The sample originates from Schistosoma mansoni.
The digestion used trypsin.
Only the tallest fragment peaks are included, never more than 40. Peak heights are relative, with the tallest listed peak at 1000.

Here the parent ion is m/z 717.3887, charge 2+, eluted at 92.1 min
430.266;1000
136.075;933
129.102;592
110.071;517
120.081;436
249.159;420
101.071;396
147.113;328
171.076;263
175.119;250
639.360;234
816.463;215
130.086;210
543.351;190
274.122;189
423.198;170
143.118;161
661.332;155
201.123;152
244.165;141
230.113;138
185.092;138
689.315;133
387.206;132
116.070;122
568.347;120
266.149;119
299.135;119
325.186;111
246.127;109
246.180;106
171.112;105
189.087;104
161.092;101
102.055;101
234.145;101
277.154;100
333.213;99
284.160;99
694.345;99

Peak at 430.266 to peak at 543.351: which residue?
For a gap of 113.085, the match is leucine or isoleucine (L/I), with residue mass 113.084.

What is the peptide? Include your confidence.
STQTSIC[+57.0215]ILPSVK, firm, 99%

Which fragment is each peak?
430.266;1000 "y4"
136.075;933 "?"
129.102;592 "y1-H2O"
110.071;517 "?"
120.081;436 "?"
249.159;420 "?"
101.071;396 "imm. Q"
147.113;328 "y1"
171.076;263 "b2-H2O"
175.119;250 "?"
639.360;234 "?"
816.463;215 "y7"
130.086;210 "y1-NH3"
543.351;190 "y5"
274.122;189 "?"
423.198;170 "?"
143.118;161 "?"
661.332;155 "?"
201.123;152 "?"
244.165;141 "?"
230.113;138 "?"
185.092;138 "?"
689.315;133 "?"
387.206;132 "internal IC[+57.0215]I"
116.070;122 "?"
568.347;120 "?"
266.149;119 "internal PSV-H2O"
299.135;119 "b3-H2O"
325.186;111 "?"
246.127;109 "?"
246.180;106 "y2"
171.112;105 "?"
189.087;104 "b2"
161.092;101 "a2"
102.055;101 "?"
234.145;101 "?"
277.154;100 "?"
333.213;99 "y3"
284.160;99 "internal PSV"
694.345;99 "?"

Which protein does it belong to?
non-specific serine/threonine protein kinase (A0A5K4ELN3), residues 6338 to 6350; it is shared, with other genes numbering 1.